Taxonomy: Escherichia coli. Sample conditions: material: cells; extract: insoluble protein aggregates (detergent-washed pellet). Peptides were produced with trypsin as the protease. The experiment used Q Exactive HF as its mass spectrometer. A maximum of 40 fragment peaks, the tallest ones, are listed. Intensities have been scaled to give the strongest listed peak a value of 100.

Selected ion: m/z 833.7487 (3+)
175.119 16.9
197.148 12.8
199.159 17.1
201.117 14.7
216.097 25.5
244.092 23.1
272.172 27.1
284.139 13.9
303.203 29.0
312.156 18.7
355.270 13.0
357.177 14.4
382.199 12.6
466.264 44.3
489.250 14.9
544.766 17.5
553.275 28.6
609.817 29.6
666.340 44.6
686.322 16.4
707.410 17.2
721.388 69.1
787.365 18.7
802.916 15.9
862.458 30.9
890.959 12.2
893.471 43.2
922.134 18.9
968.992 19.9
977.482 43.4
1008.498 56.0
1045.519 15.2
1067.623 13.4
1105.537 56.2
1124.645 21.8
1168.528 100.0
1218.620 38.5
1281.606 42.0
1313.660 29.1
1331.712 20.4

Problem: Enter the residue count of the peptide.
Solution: Number of residues: 21.

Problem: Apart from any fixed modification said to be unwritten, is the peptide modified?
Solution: Yes, list carbamidomethylation on C12.

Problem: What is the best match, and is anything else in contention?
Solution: FRFNTPVDQLLC(+57.02)DGEQIYGVK (almost certain)

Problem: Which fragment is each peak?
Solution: y(3) at 303.20, y(4) at 466.26, y(6) at 707.41, y(8) at 893.47, y(9) at 1008.50, y(10) at 1168.53, y(11) at 1281.61, b(5) at 666.34, b(6)++ at 382.20, b(7) at 862.46, b(8) at 977.48, b(8)++ at 489.25, b(9) at 1105.54, b(9)++ at 553.28, b(10) at 1218.62, b(10)++ at 609.82, b(11) at 1331.71, b(9)-NH3++ at 544.77, int(NT) at 216.10, int(DQ) at 244.09, int(PVD) at 312.16, int(DQL) at 357.18

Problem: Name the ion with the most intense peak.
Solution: The identity of the m/z 1168.528 peak is y(10): the last 10 residues (CDGEQIYGVK), charge 1+.

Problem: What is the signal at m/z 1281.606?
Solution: Assignment for m/z 1281.606: y(11), i.e. the last 11 residues (LCDGEQIYGVK), charge 1+.